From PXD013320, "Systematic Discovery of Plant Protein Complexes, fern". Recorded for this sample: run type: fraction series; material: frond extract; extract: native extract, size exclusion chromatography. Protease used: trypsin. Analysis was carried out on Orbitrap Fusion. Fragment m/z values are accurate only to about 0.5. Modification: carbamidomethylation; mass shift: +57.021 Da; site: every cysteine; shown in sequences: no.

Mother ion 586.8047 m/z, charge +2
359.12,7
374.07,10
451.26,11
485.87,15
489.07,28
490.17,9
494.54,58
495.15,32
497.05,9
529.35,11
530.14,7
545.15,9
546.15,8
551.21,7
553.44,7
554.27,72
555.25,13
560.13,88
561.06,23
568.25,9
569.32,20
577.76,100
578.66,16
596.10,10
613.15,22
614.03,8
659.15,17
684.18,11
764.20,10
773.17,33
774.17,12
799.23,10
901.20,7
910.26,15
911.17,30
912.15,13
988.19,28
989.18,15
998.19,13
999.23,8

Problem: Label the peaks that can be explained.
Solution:
y3 +QAR: 374.07
y4 +D: 489.07
y5 +A: 560.13
y6 +V: 659.15
y7 +N: 773.17
y8 +Q: 901.20
y8(2+): 451.26
y9 +S: 988.19
y9(2+): 494.54
y10(2+) +L: 551.21
b6: 613.15
b7 +A: 684.18
b8 +D: 799.23
b10 +QA: 998.19
b5-17: 497.05
b6-17: 596.10
b9-17: 910.26
precursor-18(2+): 577.76
y4 M+1: 490.17
y5 M+1: 561.06
b6 M+1: 614.03
y7 M+1: 774.17
y9 M+1: 989.18
b10 M+1: 999.23

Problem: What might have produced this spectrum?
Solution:
* ALSQNVADQAR | 0.99